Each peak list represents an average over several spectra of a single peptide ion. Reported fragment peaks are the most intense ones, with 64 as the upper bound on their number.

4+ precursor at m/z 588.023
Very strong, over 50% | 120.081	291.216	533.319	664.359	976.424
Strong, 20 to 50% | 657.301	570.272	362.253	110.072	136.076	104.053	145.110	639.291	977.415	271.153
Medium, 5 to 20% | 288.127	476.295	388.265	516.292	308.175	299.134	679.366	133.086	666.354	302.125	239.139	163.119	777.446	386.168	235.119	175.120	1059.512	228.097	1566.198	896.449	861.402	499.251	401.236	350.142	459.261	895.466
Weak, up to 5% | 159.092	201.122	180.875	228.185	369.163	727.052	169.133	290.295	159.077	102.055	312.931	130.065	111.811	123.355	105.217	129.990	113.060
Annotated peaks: 104.053 -> imm. M, 120.081 -> imm. F, 136.076 -> imm. Y, 145.110 -> cleaved tag, 159.077 -> int SA, 291.216 -> y1, 308.175 -> b1, 350.142 -> int FDS, 362.253 -> y2, 476.295 -> y3, 516.292 -> y4-NH3, 533.319 -> y4, 570.272 -> b3, 639.291 -> b4-H2O, 657.301 -> b4, 664.359 -> y5, 777.446 -> y6, 861.402 -> b6, 976.424 -> b7, 977.415 -> b7 iso1
Peptide: [iTRAQ4plex]-YFDSFGDLS[Phospho]SASAIMGNAK[iTRAQ4plex] - 45% or [iTRAQ4plex]-YFDSFGDLSS[Phospho]ASAIMGNAK[iTRAQ4plex] - 40% or [iTRAQ4plex]-YFDSFGDLSSAS[Phospho]AIMGNAK[iTRAQ4plex] - 15%
Same sequence; the site is what is uncertain.

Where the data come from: The sample material stems from Mus musculus. Precursor fragmentation: HCD.